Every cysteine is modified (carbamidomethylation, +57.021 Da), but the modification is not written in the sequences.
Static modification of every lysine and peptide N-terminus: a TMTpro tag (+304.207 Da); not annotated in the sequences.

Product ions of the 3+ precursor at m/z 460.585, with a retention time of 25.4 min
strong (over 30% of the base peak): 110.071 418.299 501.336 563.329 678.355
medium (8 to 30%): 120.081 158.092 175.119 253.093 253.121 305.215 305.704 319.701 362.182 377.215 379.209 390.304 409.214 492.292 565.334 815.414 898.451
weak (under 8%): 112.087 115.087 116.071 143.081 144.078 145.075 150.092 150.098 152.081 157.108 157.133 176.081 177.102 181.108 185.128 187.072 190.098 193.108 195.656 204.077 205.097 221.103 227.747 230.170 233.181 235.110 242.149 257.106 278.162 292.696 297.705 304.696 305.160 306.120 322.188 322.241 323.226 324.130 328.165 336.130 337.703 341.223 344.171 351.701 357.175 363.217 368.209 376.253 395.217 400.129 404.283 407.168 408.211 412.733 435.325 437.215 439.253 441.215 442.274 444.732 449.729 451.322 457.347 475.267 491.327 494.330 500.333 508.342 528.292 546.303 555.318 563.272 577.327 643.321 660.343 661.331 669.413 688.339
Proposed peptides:
1. IM[Oxidation]HDAIGFR	0.99
Mods: oxidation on M2
Elemental formula: C55[13C]7H99N15[15N]2O16S
Theoretical neutral mass: 1378.7352 Da
Matched intensity: 74%
Cleavages seen: 8 of 8
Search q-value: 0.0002
Species: Homo sapiens
Precursor neutral mass: 1378.733 Da
Residues whose order the peaks leave open: none
Ion assignments: Imm-H = 110.071, Imm-R-NH3 = 112.087, Imm-F = 120.081, y1-H2O = 157.108, internal AI-CO = 157.133, y1-NH3 = 158.092, y1 = 175.119, internal GF-CO = 177.102, internal AI = 185.128, internal DA = 187.072, internal GF = 205.097, internal AIG = 242.149, internal HD = 253.093, y2-NH3 = 305.160, whole tag = 305.215, y2 = 322.188, internal HDA = 324.130, b3²⁺ = 351.701, internal DAIG = 357.175, y3-NH3 = 362.182, y3 = 379.209, a1 = 390.304, internal M[Oxidation]HD = 400.129, y7²⁺ = 408.211, b4²⁺ = 409.214, b1 = 418.299, internal HDAI = 437.215, precursor-CH4SO³⁺ = 439.253, b5²⁺ = 444.732, y4-NH3 = 475.267, y4 = 492.292, b2-CH4SO = 501.336, y5-NH3 = 546.303, y5 = 563.329, b2 = 565.334, y6-H2O = 660.343, y6-NH3 = 661.331, y6 = 678.355, y7 = 815.414, y8-CH4SO = 898.451

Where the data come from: This sample is of Homo sapiens origin. Recorded for this sample: material: cells. The peptides come from proteins digested with trypsin. MS2 fragmentation method: HCD.